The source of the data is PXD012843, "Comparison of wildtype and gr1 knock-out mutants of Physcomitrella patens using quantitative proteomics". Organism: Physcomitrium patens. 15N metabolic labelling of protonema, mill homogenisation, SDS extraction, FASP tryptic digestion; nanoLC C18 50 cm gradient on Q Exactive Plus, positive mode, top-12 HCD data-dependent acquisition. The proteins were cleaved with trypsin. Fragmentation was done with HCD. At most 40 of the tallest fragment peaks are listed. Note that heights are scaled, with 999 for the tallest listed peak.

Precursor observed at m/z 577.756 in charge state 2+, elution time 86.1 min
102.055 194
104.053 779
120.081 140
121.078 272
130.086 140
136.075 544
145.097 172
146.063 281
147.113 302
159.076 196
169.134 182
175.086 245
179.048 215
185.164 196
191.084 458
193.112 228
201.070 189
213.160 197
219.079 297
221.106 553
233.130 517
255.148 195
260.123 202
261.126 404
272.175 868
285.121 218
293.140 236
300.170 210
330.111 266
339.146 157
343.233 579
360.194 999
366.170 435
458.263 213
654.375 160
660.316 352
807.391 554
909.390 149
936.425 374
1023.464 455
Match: MSEFSDDPVK [0.99]
Chemical formula: C49H75N11O19S; Explained intensity: 40%; Backbone bonds with an ion: 7 of 9; Residues the ladder does not order: S5-D6, P8-V9
Peak annotations:
102.055,E immonium
104.053,M immonium
120.081,F immonium
130.086,y1-NH3
147.113,y1
191.084,a2
201.070,b2-H2O
219.079,b2
330.111,b3-H2O
343.233,y3
458.263,y4
660.316,y6
807.391,y7
936.425,y8
1023.464,y9